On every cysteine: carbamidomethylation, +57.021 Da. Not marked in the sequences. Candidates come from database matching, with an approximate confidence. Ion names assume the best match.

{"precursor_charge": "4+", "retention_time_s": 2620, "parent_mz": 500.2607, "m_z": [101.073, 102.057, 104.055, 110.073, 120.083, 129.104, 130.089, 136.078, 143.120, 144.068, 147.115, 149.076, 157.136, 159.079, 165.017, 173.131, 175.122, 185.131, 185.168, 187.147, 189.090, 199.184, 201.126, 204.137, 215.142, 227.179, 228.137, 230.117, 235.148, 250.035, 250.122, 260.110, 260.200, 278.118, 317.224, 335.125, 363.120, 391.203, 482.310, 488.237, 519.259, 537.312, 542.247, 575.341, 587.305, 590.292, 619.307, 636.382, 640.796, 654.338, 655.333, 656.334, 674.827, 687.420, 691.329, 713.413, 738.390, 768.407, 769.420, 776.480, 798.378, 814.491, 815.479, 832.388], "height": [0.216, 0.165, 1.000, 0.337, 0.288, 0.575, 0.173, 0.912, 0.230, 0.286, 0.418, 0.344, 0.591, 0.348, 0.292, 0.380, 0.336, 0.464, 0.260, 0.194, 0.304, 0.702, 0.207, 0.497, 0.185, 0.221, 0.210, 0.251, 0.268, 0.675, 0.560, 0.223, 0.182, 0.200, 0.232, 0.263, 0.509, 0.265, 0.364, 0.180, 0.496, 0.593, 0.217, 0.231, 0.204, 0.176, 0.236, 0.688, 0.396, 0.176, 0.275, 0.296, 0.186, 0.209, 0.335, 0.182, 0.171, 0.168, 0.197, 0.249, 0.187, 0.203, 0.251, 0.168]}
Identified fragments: y1+ +K = 147.115, y2+ +G = 204.137, y7+ = 832.388, y12++ = 691.329, b2+ +LL = 227.179, b7+ = 815.479, y1-H2O+ = 129.104, y1-NH3+ = 130.089, a2+ = 199.184, int(LNY) = 391.203, imm M = 104.055, imm H = 110.073, imm Y = 136.078
Candidate: LLNYITPDHVHVM[Oxidation]MNGK, probability 0.55; or LLNYITPDHVHVMM[Oxidation]NGK, probability 0.35
Localization is not certain.
Protein's organism: Brochothrix thermosphacta
Neutral mass: 1997.014 Da

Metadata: The proteins underwent trypsin digestion. Acquisition: HCD on Q Exactive HF-X.